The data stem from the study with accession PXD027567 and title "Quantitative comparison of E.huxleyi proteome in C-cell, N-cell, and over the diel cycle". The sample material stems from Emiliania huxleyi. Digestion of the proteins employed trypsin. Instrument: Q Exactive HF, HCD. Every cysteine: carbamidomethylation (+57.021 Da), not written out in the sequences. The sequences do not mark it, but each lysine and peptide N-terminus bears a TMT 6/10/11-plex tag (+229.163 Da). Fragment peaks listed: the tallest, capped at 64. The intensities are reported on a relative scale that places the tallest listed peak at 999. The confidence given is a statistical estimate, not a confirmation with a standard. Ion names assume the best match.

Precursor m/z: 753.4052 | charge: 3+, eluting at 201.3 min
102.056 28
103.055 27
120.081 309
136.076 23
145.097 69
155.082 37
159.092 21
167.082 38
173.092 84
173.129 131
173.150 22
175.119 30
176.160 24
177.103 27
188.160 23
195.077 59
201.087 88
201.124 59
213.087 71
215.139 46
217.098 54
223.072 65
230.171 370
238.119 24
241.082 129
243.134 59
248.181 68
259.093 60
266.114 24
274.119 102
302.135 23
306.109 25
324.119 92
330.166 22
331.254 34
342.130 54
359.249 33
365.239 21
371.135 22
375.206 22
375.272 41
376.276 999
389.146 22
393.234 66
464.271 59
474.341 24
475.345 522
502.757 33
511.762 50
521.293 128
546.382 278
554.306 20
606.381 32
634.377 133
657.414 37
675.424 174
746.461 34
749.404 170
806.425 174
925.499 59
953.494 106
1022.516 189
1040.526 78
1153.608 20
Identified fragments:
* 376.276 = y(1)
* 475.345 = y(2)
* 230.171 = cleaved tag
* 120.081 = immonium F
* 546.382 = y(3)
* 1022.516 = b(8)-H2O
* 675.424 = y(4)
* 806.425 = b(6)
* 749.404 = b(5)
* 634.377 = b(4)
* 173.129 = int. SI-CO
* 241.082 = int. EE-H2O
* 521.293 = b(3)
* 953.494 = b(7)
* 201.087 = int. AE
* 173.092 = int. TA
* 1040.526 = b(8)
* 145.097 = int. TA-CO
* 393.234 = b(1)
* 259.093 = int. EE
* 243.134 = int. IE
* 464.271 = b(2)
* 925.499 = a(7)
* 201.124 = int. SI
* 215.139 = int. IE-CO
* 155.082 = int. TA-H2O
* 657.414 = y(4)-H2O
* 746.461 = y(5)
* 359.249 = y(1)-NH3
* 606.381 = a(4)
* 102.056 = immonium E
* 136.076 = immonium Y
* 302.135 = int. ETA
* 330.166 = int. SIE
* 365.239 = a(1)
* 1153.608 = b(9)
Rank 1: YAGLDGFSIEETAEAVK [very high, 99%]
PTMs: only the fixed ones | Elemental formula: C96[13C]8H162N20[15N]2O33 | Calculated mass: 2257.1884 Da | Precursor error: +2.4 ppm | Intensity explained: 81% | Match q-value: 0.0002 | Protein's organism: Emiliania huxleyi | Residues whose order the peaks leave open: E10-T12